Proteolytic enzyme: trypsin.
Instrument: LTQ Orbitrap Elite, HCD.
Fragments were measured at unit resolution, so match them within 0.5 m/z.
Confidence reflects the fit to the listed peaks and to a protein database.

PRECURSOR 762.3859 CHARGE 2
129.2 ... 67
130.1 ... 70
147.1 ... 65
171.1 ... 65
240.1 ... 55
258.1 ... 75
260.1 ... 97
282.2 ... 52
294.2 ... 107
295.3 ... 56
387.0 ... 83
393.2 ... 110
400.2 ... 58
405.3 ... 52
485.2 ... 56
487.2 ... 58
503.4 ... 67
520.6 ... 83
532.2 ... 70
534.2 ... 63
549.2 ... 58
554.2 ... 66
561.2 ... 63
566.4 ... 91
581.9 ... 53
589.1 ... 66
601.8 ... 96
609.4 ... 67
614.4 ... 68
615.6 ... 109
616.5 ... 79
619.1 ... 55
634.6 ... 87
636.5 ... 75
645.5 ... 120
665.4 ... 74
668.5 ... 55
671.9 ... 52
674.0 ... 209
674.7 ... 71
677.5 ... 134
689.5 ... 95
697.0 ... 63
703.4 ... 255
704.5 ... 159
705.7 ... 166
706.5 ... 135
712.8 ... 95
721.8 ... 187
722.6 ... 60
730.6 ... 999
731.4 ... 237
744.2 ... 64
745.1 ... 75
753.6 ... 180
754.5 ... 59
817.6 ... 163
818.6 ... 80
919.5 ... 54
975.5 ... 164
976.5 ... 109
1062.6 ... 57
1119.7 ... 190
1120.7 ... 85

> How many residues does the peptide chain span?
The peptide has 15 residues.

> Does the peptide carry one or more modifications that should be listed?
Yes (oxidation on M4).

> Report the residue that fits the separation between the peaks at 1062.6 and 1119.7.
They sit 57.1 apart, and that matches glycine (G) (residue mass 57.0).

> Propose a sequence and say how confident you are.
1. IGSM(+15.99)GSGTNPGRVFK (confidence 0.99)

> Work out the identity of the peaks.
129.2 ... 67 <y1-H2O+>
130.1 ... 70 <y1-NH3+>
147.1 ... 65 <y1+>
171.1 ... 65 <b2+>
240.1 ... 55 <b3-H2O+>
258.1 ... 75 <b3+>
260.1 ... 97 <none>
282.2 ... 52 <none>
294.2 ... 107 <y2+>
295.3 ... 56 <none>
387.0 ... 83 <b4-H2O+>
393.2 ... 110 <y3+>
400.2 ... 58 <none>
405.3 ... 52 <b4+>
485.2 ... 56 <none>
487.2 ... 58 <none>
503.4 ... 67 <none>
520.6 ... 83 <none>
532.2 ... 70 <none>
534.2 ... 63 <none>
549.2 ... 58 <b6+>
554.2 ... 66 <none>
561.2 ... 63 <none>
566.4 ... 91 <b12++>
581.9 ... 53 <none>
589.1 ... 66 <none>
601.8 ... 96 <none>
609.4 ... 67 <none>
614.4 ... 68 <none>
615.6 ... 109 <none>
616.5 ... 79 <none>
619.1 ... 55 <none>
634.6 ... 87 <none>
636.5 ... 75 <none>
645.5 ... 120 <none>
665.4 ... 74 <none>
668.5 ... 55 <none>
671.9 ... 52 <none>
674.0 ... 209 <none>
674.7 ... 71 <none>
677.5 ... 134 <y13++>
689.5 ... 95 <b8-H2O+ or b14++>
697.0 ... 63 <none>
703.4 ... 255 <y6+>
704.5 ... 159 <none>
705.7 ... 166 <none>
706.5 ... 135 <none>
712.8 ... 95 <none>
721.8 ... 187 <none>
722.6 ... 60 <none>
730.6 ... 999 <none>
731.4 ... 237 <none>
744.2 ... 64 <none>
745.1 ... 75 <none>
753.6 ... 180 <precursor-H2O++>
754.5 ... 59 <none>
817.6 ... 163 <y7+>
818.6 ... 80 <y7+ isotope>
919.5 ... 54 <none>
975.5 ... 164 <y9+ or b11+>
976.5 ... 109 <none>
1062.6 ... 57 <y10+>
1119.7 ... 190 <y11+>
1120.7 ... 85 <y11+ isotope>

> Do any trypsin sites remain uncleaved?
The peptide has 1, after R12.